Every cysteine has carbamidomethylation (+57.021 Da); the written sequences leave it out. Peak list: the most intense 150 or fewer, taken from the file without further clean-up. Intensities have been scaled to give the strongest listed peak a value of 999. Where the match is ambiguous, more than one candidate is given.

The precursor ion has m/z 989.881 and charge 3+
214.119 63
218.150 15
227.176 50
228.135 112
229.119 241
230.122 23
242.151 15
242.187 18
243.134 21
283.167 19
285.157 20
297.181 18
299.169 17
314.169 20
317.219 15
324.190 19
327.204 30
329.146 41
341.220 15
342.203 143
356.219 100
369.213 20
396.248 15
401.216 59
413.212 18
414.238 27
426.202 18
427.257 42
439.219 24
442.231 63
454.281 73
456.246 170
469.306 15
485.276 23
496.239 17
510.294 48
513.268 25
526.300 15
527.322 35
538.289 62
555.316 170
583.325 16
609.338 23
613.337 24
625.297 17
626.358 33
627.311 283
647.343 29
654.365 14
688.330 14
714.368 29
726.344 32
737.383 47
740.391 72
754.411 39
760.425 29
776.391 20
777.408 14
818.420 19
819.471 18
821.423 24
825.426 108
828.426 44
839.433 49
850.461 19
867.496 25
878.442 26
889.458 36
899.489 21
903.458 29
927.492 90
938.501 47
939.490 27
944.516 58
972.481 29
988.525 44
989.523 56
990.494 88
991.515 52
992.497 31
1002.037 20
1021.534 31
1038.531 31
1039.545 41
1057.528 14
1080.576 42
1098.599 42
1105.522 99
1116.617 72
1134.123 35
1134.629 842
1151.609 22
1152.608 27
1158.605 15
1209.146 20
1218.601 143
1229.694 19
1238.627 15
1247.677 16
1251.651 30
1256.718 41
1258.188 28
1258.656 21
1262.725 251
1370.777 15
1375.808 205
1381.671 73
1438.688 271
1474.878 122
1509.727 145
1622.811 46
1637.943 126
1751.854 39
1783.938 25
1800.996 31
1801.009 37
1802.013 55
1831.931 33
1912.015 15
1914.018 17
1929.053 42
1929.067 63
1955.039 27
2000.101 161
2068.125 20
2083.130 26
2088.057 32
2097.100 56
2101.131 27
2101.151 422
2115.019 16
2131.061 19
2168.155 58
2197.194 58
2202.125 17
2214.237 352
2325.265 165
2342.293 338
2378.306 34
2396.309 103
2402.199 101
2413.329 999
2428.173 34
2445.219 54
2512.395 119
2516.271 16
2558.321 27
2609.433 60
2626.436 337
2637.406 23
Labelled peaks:
y3 317.219
y4 454.281
y5 583.325
y6 654.365
y8 825.426
y8²⁺ 413.212
y9 938.501
y11 1134.629
y12 1262.725
y13 1375.808
y14 1474.878
y15 1637.943
y15²⁺ 819.471
y16 1800.996
y17 1929.053
y18 2000.101
y19 2101.151
y20 2214.237
y21 2342.293
y22 2413.329
y23 2512.395
y24 2626.436
b2 229.119
b3 342.203
b4 456.246
b5 555.316
b6 626.358
b7 754.411
b8 867.496
y11-H2O 1116.617
y19-H2O 2083.130
y20-NH3 2197.194
y21-NH3 2325.265
y22-NH3 2396.309
y24-NH3 2609.433
b3-H2O 324.190
b4-NH3 439.219
b5-NH3 538.289
b7-NH3 737.383
a5 527.322
internal NV 214.119
internal LI 227.176
internal IN 228.135
internal QL 242.151
internal LK 242.187
internal NVA 285.157
internal INV 327.204
internal LIN 341.220
internal AQLT 414.238
internal YYV 426.202
b2 13C 230.122
y16 13C 1802.013
Peptide: DLINVAQLTAQYYVLKPVLGNAEHAVK (0.98)
Formula: C136H219N35O39 | Calculated monoisotopic mass: 2966.6229 Da | Cleavages seen: 21 of 26 | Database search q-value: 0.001 | Source protein: Phosphoglucomutase (pgm, A0A7H8UJR2) | Organism: Enterobacter cloacae | Neutral mass: 2966.621 Da | Residues whose order the peaks leave open: D1-L2, P17-V18, G20-N21, A25-K27

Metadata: Species sampled: Enterobacter cloacae. Experimental condition: strain: ATCC 23355; material: cell lysate; extract: streptavidin enrichment of click-labelled proteins. Digestion was done with trypsin. Instrument = Q Exactive Plus. Processing: isotope clusters collapsed and converted to charge 1; other peaks left as measured.